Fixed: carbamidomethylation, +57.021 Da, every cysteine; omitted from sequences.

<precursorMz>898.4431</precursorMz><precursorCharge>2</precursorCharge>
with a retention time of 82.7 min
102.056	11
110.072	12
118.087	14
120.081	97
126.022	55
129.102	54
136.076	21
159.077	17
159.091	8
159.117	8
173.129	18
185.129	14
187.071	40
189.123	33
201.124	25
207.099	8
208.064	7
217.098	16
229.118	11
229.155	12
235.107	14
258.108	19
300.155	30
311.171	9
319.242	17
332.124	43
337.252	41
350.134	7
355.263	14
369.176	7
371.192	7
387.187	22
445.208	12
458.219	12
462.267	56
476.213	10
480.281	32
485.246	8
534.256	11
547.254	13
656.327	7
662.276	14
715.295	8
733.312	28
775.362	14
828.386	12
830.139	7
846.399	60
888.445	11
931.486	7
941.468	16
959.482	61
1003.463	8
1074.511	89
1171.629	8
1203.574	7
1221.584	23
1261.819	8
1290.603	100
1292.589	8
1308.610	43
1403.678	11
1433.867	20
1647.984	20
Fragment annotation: 118.087 [y1] | 189.123 [y2] | 476.213 [b5] | 547.254 [b6] | 733.312 [b8] | 846.399 [b9] | 959.482 [b10] | 1074.511 [b11] | 1221.584 [b12] | 1308.610 [b13] | 828.386 [b9-18] | 941.468 [b10-18] | 1203.574 [b12-18] | 1290.603 [b13-18] | 1403.678 [b14-18] | 931.486 [a10] | 159.077 [GE-28 internal] | 173.129 [SL-28 internal] | 185.129 [LA internal] | 187.071 [GE internal] | 201.124 [SL internal] | 217.098 [FS-18 internal] | 229.118 [LD internal] | 235.107 [FS internal] | 258.108 [AGE internal] | 300.155 [GEL internal] | 332.124 [DFS-18 internal] | 350.134 [DFS internal] | 371.192 [AGEL internal] | 387.187 [SLAD internal] | 102.056 [Imm-E] | 120.081 [Imm-F] | 136.076 [Imm-Y]
Putative peptide: APSYGAGELLDFSLADAV
Conf.: firm
Chemical formula: C81H122N18O28 | Calculated mass: 1794.8676 Da | Mass error: +2.3 ppm | Matched intensity: 65% | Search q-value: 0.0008 | Protein's organism: Mus musculus | Order not fixed by the main ion series: A1-G5, G7-E8, L14-D16

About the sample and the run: Biological source: Mus musculus. Proteolytic digestion was not part of the sample preparation. Data acquired on Q Exactive.